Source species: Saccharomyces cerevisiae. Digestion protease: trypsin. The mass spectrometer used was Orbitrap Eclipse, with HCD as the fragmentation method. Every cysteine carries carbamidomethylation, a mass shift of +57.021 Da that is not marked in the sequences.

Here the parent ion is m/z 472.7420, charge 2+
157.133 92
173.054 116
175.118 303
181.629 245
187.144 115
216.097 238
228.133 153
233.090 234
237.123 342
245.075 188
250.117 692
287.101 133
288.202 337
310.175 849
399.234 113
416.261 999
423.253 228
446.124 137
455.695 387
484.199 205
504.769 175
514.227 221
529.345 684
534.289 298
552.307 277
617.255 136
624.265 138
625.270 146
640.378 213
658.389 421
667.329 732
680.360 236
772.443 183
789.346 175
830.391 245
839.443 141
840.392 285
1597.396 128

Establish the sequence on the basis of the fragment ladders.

A precursor at m/z 472.7420 with charge 2+ means a neutral mass of 943.469 Da.

From a start of water plus a proton (19.018), the y ions read from the C-terminal end:
y1 175.118: +156.100 = R
y2 288.202: +113.084 = L/I
y3 416.261: +128.059 = Q
y4 529.345: +113.084 = L/I
y5 658.389: +129.044 = E
y6 772.443: +114.054 = N
Step from the last y ion to MH+: 172.03 = maybe D + G; order not shown

b series, N-terminal residue first, counted from a proton (1.007):
b2 173.054: +172.047 = maybe D + G; order not shown
b3 287.101: +114.047 = N

So far the sequence reads {172.047}NELQLR, with masses in place of the unread parts. Each L may be isoleucine.

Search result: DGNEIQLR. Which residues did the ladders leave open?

172.047 Da is DG, whose residues add up to 172.048.
Total: 943.472 Da calculated, 943.469 Da from the precursor.

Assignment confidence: very high, 99%
Fragment matches: 175.118 y1, 288.202 y2, 416.261 y3, 529.345 y4, 658.389 y5, 772.443 y6, 173.054 b2, 287.101 b3, 399.234 y3-NH3, 640.378 y5-H2O